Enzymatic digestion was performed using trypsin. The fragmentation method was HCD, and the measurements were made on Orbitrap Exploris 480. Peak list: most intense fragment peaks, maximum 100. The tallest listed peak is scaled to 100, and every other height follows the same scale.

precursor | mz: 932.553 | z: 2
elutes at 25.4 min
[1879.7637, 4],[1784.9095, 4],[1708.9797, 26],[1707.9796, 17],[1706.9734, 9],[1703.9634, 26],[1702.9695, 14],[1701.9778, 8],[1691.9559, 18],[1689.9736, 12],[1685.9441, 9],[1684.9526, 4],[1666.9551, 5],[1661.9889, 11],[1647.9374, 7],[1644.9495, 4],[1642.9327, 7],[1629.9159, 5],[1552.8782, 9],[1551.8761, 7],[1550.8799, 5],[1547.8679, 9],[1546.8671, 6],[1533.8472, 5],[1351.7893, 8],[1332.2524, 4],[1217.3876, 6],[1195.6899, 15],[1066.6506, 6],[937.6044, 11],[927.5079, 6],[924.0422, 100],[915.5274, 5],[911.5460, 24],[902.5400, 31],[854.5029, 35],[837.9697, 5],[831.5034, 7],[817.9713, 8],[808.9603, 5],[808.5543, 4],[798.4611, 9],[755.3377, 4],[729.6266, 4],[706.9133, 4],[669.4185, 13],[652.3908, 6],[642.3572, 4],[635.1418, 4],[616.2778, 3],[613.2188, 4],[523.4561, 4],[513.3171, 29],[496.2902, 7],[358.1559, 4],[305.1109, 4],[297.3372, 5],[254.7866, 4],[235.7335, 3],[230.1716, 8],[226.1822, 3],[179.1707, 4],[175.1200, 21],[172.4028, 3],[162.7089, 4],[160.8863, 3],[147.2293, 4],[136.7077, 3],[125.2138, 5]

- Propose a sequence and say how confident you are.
  [TMTpro]-AK[TMTpro]EEERPQIR (confidence 99%)

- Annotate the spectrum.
  y1 at 175.1200 | y4 at 513.3171 | y5 at 669.4185 | y6 at 798.4611 | y7 at 927.5079 | b2 at 808.5543 | b3 at 937.6044 | b4 at 1066.6506 | b5 at 1195.6899 | b6 at 1351.7893 | b9 at 1689.9736 | y4-NH3 at 496.2902 | y5-NH3 at 652.3908 | a9 at 1661.9889 | prec-NH3(2+) at 924.0422

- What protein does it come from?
  Unconventional myosin-Va (Myo5a, Q99104), residues 1188 to 1197.

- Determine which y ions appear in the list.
  y1, y4, y5, y6 and y7.